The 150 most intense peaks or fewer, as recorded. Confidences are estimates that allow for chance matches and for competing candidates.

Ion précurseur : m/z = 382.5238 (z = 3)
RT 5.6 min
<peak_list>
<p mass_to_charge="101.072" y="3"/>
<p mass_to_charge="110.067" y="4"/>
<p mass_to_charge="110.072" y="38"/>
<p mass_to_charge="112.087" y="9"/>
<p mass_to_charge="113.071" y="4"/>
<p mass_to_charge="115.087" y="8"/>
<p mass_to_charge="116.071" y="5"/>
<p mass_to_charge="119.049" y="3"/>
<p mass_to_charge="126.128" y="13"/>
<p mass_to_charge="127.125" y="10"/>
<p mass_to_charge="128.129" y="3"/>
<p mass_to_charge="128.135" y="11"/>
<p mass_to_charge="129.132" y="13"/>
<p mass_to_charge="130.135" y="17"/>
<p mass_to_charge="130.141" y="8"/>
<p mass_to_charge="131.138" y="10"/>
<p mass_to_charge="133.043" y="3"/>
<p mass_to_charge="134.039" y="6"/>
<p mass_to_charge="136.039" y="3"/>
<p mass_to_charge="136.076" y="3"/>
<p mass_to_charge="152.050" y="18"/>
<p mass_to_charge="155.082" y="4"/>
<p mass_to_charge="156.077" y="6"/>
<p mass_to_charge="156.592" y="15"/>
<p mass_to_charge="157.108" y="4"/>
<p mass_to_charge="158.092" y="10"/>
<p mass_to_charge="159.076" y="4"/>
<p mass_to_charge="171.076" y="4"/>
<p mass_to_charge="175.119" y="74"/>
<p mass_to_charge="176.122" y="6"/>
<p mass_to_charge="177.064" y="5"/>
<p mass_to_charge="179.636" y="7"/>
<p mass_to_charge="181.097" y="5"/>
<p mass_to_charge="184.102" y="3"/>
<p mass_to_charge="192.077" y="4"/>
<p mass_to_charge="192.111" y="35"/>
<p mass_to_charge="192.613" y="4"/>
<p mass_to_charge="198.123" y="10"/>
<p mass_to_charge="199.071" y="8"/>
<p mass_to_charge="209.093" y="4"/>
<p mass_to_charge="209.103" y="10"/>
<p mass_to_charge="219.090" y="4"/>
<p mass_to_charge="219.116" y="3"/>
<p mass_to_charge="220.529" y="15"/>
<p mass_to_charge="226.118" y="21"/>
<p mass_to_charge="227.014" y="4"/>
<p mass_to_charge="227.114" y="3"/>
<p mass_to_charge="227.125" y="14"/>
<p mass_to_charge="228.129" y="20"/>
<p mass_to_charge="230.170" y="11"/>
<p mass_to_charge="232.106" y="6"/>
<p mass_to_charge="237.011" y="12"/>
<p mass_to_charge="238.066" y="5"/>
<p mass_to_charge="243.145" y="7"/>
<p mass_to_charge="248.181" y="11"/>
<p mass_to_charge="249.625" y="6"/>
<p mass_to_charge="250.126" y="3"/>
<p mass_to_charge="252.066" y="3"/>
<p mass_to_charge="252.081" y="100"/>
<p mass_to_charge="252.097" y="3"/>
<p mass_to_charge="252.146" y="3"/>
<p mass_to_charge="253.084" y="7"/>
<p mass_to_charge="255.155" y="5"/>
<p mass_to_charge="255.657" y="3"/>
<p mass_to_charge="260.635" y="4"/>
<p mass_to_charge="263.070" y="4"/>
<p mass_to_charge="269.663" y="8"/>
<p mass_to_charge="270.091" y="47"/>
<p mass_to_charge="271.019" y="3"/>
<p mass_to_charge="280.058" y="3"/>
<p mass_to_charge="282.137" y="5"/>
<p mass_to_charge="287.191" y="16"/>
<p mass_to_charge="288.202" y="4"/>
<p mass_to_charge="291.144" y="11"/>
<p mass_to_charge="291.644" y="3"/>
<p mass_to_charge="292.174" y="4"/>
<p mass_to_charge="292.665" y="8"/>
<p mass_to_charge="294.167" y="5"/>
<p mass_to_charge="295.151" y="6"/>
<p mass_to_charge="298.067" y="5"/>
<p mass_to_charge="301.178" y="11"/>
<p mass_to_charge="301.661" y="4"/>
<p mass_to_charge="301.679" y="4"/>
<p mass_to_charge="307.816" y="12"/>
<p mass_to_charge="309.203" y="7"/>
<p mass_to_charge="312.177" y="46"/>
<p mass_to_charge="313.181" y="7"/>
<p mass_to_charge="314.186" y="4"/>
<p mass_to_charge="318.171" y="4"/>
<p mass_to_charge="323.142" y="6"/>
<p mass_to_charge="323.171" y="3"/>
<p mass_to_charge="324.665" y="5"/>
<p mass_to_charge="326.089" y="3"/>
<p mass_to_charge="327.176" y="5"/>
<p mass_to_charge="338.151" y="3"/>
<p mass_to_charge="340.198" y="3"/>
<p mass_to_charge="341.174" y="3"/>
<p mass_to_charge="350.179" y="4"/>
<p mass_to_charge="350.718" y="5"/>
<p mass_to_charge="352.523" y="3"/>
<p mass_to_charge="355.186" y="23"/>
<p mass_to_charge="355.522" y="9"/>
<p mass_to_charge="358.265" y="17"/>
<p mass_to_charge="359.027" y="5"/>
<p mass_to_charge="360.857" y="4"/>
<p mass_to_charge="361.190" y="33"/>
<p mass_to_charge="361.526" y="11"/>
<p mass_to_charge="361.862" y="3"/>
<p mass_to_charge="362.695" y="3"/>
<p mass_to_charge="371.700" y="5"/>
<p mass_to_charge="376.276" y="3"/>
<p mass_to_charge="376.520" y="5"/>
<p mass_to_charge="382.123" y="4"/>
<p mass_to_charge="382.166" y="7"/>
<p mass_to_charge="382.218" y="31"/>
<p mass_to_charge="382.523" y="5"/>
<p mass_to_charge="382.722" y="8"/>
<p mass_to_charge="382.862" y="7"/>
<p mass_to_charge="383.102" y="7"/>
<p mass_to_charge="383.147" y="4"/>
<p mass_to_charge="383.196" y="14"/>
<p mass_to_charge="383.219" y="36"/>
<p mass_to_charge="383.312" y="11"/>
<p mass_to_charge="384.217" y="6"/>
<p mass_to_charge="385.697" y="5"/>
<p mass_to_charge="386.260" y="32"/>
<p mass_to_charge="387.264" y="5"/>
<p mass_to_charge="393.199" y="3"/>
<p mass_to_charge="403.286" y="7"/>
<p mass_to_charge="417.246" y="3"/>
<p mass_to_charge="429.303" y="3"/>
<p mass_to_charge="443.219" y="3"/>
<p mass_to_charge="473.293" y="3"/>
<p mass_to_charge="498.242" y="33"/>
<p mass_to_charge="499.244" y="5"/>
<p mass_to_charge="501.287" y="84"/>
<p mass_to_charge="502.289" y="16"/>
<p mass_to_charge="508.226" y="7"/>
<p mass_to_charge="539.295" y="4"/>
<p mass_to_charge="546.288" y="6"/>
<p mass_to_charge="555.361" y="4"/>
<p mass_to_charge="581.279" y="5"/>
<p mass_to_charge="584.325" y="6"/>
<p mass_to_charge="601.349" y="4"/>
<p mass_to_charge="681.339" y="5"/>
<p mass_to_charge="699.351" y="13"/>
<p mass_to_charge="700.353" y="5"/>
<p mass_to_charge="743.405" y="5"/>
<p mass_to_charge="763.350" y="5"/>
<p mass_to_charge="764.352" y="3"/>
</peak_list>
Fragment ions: y(1) (175.119), y(2) (312.177), y(2)^2+ (156.592), y(3)^2+ (192.111), y(4) (498.242), y(4)^2+ (249.625), y(5)^2+ (323.142), b(1) (287.191), b(2) (386.260), b(3) (501.287), b(5) (763.350), y(1)-H2O (157.108), y(1)-NH3 (158.092), y(2)-H2O (294.167), y(2)-NH3 (295.151), y(5)-CH4SO (581.279), y(5)-CH4SO^2+ (291.144), b(4)-CH4SO (584.325), b(5)-CH4SO (699.351), a(2) (358.265), a(3) (473.293), precursor-CH4SO^3+ (361.190), precursor-H2O^3+ (376.520), precursor^3+ (382.523), imm. H (110.072), imm. R-NH3 (112.087), whole tag (230.170), tag reporter (126.128), tag reporter (127.125), tag reporter (128.129), tag reporter (128.135), tag reporter (129.132), tag reporter (130.135), tag reporter (130.141), tag reporter (131.138), y(1) 13C (176.122), y(3)^2+ 13C (192.613), y(4)^2+ 13C (250.126), y(5)-CH4SO^2+ 13C (291.644), y(2) 13C (313.181), precursor-CH4SO^3+ 13C (361.526), precursor-CH4SO^3+ 13C2 (361.862), precursor^3+ 13C (382.862), b(2) 13C (387.264), y(4) 13C (499.244), b(3) 13C (502.289), b(5)-CH4SO 13C (700.353), b(5) 13C (764.352)
Likeliest peptide: [TMT6plex]-GVDM[Oxidation]DAHR (99%)
PTMs: a TMT 6/10/11-plex tag on the N-terminus and oxidation on M4; Molecular formula: C43[13C]4H77N14[15N]O16S; Theoretical neutral mass: 1144.5498 Da; Precursor mass error: -0.2 ppm; Share of listed intensity explained: 47%; Backbone bonds with an ion: 7 of 7; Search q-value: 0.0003; Protein: Pyrroline-5-carboxylate reductase (proC, A0A6P1ZEE9); Measured neutral mass: 1144.550 Da

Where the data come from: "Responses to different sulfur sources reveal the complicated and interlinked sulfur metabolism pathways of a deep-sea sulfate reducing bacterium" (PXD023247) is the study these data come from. Origin (species): Oceanidesulfovibrio marinus. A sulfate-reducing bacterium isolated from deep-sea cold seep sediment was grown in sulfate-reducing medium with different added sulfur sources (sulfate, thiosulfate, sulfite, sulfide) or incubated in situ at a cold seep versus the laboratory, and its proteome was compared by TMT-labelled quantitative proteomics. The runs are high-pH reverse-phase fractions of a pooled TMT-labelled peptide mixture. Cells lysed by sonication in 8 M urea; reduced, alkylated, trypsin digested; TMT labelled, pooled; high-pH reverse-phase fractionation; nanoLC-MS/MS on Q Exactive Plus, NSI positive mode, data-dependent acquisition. Recorded for this sample: run type: fraction series; strain: CS1; material: cells. The protein sample was treated with trypsin for digestion. Acquisition: HCD on Q Exactive Plus.